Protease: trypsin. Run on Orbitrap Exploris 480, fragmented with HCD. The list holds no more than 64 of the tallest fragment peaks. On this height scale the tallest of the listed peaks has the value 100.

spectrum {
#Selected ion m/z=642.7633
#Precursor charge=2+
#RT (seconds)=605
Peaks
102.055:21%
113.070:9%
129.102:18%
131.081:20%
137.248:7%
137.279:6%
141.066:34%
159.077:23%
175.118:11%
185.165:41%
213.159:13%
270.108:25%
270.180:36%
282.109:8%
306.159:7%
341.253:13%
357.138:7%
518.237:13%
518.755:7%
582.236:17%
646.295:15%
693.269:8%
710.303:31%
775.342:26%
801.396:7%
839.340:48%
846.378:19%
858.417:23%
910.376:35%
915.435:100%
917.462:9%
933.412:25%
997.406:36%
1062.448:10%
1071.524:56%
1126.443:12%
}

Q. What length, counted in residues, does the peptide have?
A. 11 residues.

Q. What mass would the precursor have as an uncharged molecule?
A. 1283.512 Da, which is the difference m/z − 1.00728 multiplied by 2.

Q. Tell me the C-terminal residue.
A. Arginine (R)

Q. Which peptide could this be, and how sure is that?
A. GTESAEQM[Oxidation]EMR
Probability correct: 85%
Could also be: GTESAEQMEM[Oxidation]R, 10%
The site of the modification is ambiguous.

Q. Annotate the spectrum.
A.
  102.06 immonium E
  131.08 a2
  141.07 b2-18
  159.08 b2
  175.12 y1
  270.11 b3-18
  306.16 y2
  357.14 b4-18
  518.24 y4-64
  582.24 y4
  646.30 y5-64
  693.27 y5-17
  775.34 y6-64
  839.34 y6
  846.38 y7-64
  910.38 y7
  933.41 y8-64
  997.41 y8
  1062.45 y9-64
  1126.44 y9
Apparently also in the isolation window: VIGVGGGGNNAVNR, 2+, precursor 642.34. Ions: b2 213.16, b3 270.18, y8 801.40, y9 858.42, y10 915.44, y12 1071.52